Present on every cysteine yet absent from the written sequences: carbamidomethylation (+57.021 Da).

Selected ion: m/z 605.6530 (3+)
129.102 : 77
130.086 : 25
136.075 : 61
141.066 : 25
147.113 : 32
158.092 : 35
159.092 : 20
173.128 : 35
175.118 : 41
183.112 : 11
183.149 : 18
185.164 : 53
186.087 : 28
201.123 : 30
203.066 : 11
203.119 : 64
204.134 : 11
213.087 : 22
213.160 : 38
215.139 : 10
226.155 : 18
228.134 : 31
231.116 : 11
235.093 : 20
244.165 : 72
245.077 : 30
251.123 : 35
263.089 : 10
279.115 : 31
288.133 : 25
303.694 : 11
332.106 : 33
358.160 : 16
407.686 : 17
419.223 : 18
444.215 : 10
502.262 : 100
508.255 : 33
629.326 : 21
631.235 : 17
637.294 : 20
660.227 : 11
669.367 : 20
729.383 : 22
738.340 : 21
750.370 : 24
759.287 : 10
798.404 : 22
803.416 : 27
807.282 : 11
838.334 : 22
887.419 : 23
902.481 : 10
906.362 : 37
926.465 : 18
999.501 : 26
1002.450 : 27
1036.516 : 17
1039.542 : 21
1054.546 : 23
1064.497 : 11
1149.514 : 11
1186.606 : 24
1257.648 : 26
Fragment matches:
y1 +K 147.113
y2 +G 204.134
y4 +SQ 419.223
y6 +HL 669.367
y7 +E 798.404
y8 +Q 926.465
y9 +L 1039.542
y10 +F 1186.606
y11 +A 1257.648
b2 +LS 201.123
b6 629.326
y1-H2O 129.102
y1-NH3 130.086
b2-H2O 183.112
b9-H2O 999.501
a2 173.128
int(SDE) 332.106
int(DEI) 358.160
Match: LSDEIAFLQEHLSQGK 0.90
Modifications: none
Monoisotopic mass: 1813.9210 Da
Share of listed intensity explained: 28%
Backbone bonds with an ion: 10 of 15
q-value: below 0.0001
From protein: Aminoacyltransferase (IGS65_004440, A0AAX1K6G2)
Organism: Streptococcus mutans
Order not shown by the fragments: L1-S2, D3-I5, H11-L12, S13-Q14

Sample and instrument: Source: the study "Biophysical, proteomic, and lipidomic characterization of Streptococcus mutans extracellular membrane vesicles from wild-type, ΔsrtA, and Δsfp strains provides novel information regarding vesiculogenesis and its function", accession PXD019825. Organism of origin: Streptococcus mutans serotype C. Experimental condition: material: cytoplasmic membrane; medium: Terleckyj defined medium; genotype: srtA deletion. The peptides come from proteins digested with trypsin. Instrument | Q Exactive HF.